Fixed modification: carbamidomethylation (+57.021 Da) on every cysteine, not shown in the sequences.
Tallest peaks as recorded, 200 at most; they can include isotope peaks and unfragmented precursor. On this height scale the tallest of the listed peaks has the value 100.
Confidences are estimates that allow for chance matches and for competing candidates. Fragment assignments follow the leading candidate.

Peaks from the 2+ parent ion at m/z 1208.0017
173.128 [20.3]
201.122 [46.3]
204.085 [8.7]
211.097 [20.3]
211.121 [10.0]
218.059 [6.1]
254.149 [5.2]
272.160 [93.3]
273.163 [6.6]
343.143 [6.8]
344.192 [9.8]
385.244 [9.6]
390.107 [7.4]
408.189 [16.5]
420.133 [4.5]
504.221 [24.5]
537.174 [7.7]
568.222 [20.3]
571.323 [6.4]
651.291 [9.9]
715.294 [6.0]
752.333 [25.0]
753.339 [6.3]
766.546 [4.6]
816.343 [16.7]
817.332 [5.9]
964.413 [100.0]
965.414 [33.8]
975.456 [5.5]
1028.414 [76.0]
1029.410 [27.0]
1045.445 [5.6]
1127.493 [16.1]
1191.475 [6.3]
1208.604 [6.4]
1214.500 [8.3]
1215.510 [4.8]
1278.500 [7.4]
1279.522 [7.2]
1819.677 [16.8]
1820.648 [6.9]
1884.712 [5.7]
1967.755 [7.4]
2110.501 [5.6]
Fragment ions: 173.128 -> a2, 201.122 -> b2, 218.059 -> int GC, 254.149 -> b3-H2O, 272.160 -> b3, 273.163 -> b3 M+1, 344.192 -> y4-CH4SO, 385.244 -> b4, 390.107 -> int GCGD, 408.189 -> y4, 504.221 -> y5-CH4SO, 568.222 -> y5, 571.323 -> b6-H2O, 651.291 -> y6-CH4SO, 715.294 -> y6, 752.333 -> y7-CH4SO, 753.339 -> y7-CH4SO M+1, 816.343 -> y7, 964.413 -> y9-CH4SO, 965.414 -> y9-CH4SO M+1, 1028.414 -> y9, 1029.410 -> y9 M+1, 1127.493 -> y10-CH4SO, 1191.475 -> y10, 1214.500 -> y11-CH4SO, 1215.510 -> y11-CH4SO M+1, 1278.500 -> y11, 1279.522 -> y11 M+1, 1819.677 -> y17-CH4SO
Candidate sequences: {"TVALFGCGDSESYPDTFCGGM[Oxidation]K": 0.90}
Molecular formula: C102H151N25O37S3; Calculated mass: 2413.9865 Da; Mass error: +1.0 ppm

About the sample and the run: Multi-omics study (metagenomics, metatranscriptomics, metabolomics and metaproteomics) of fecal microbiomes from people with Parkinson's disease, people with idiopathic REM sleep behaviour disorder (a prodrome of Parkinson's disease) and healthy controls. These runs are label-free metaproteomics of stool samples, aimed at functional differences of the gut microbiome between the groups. The enzyme used for digestion was trypsin. The instrument in this experiment was Q Exactive HF.